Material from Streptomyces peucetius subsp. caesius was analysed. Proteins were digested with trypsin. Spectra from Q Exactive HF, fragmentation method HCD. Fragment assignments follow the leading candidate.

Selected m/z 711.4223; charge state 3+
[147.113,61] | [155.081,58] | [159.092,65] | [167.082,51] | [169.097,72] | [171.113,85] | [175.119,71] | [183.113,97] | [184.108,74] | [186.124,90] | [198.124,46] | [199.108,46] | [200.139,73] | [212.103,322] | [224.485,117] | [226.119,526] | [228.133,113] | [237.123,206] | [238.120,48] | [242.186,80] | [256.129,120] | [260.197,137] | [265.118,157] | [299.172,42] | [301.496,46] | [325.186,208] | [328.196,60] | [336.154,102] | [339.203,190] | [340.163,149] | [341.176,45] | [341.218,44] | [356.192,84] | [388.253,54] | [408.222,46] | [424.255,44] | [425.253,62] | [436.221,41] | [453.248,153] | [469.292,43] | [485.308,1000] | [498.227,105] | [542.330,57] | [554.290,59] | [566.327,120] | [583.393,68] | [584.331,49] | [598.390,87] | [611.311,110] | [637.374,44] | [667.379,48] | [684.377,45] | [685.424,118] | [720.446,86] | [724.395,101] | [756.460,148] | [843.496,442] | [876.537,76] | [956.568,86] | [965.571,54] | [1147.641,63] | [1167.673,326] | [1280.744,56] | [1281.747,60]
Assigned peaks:
y1 147.113
int(PG) 155.081
int(PN-CO) 184.108
int(PQ-CO) 198.124
int(PN) 212.103
int(PQ) 226.119
a2 228.133
b2-H2O 238.120
y2-H2O 242.186
b2 256.129
y2 260.197
int(ANI) 299.172
int(LPN) 325.186
int(IPQ) 339.203
int(PGAN) 340.163
int(NII) 341.218
int(GANI) 356.192
y3 388.253
y4 485.308
b5 498.227
int(PGANII) 566.327
y11^2 584.331
y5 598.390
b6 611.311
y6 685.424
b7 724.395
y7 756.460
y8 843.496
y9 956.568
b9 965.571
y11 1167.673
y12 1280.744
y12 iso1 1281.747
Candidate peptides:
1. [Carbamidomethyl]-TPGANIIKLPNISASIPQLK (about even, 60%)
Measured neutral mass: 2131.245 Da